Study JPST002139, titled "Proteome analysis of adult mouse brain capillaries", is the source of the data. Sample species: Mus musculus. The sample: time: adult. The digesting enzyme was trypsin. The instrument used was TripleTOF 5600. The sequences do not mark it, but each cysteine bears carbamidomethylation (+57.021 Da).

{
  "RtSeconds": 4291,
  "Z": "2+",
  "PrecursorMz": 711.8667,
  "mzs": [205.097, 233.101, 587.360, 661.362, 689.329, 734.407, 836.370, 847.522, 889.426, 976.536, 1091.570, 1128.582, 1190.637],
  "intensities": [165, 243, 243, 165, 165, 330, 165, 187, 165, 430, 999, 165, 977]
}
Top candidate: TMVDELFAEIVR [0.90]
Modifications: none
Theoretical neutral mass: 1421.7225 Da
Bonds covered: 5 of 11
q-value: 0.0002
Observed mass: 1421.719 Da
Annotated peaks: 205.097 [a2] | 587.360 [y5] | 689.329 [b6] | 734.407 [y6] | 836.370 [b7] | 889.426 [b8-H2O] | 976.536 [y8] | 1091.570 [y9] | 1190.637 [y10]